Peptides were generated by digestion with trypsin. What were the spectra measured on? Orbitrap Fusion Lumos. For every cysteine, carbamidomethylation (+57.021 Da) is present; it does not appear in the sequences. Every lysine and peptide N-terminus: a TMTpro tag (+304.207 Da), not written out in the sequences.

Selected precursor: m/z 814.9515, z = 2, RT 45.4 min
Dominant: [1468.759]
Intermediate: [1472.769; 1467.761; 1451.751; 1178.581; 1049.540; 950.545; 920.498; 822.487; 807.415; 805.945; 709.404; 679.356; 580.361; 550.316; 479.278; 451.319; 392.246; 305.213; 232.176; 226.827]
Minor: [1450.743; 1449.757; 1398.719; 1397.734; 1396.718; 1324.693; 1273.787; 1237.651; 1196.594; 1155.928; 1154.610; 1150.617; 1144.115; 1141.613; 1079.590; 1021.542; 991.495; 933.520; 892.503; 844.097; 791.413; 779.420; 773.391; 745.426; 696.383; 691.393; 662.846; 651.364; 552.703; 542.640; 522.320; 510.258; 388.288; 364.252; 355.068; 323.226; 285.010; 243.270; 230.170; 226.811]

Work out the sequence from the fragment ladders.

The precursor m/z of 814.9515 at charge 2+ translates to a neutral mass of 1627.888 Da.

y ladder as read from the C-terminus, with water plus a proton (19.018) as the base:
y1 451.319: +432.301 = K(+304.21)
y2 580.361: +129.042 = E
y3 709.404: +129.043 = E
y4 822.487: +113.083 = L/I
y5 950.545: +128.058 = Q
y6 1079.590: +129.045 = E
y7 1150.617: +71.027 = A
y8 1237.651: +87.034 = S
From the final y ion to the full peptide (MH+): 391.24 = S with the terminal +304.21

b fragments, read from the N-terminus, starting with one proton (1.007):
b1 392.246: +391.239 = S with the terminal +304.21
b2 479.278: +87.032 = S
b3 550.316: +71.038 = A
b4 679.356: +129.040 = E
b5 807.415: +128.059 = Q
b6 920.498: +113.083 = L/I
b7 1049.540: +129.042 = E
b8 1178.581: +129.041 = E
MH+ minus water minus the last b ion: 432.30 = K(+304.21)

So the match is SSAEQLEEK, and its mass works out to 1627.891 Da. Note that the steps do not separate L from I.

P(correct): 0.99
Matched peaks:
* 305.21 = intact tag
* 364.25 = a1
* 392.25 = b1
* 451.32 = y1
* 479.28 = b2
* 522.32 = a3
* 550.32 = b3
* 580.36 = y2
* 651.36 = a4
* 679.36 = b4
* 691.39 = y3-H2O
* 709.40 = y3
* 779.42 = a5
* 805.95 = parent-H2O++
* 807.42 = b5
* 822.49 = y4
* 892.50 = a6
* 920.50 = b6
* 933.52 = y5-NH3
* 950.55 = y5
* 1021.54 = a7
* 1049.54 = b7
* 1079.59 = y6
* 1150.62 = y7
* 1178.58 = b8
* 1237.65 = y8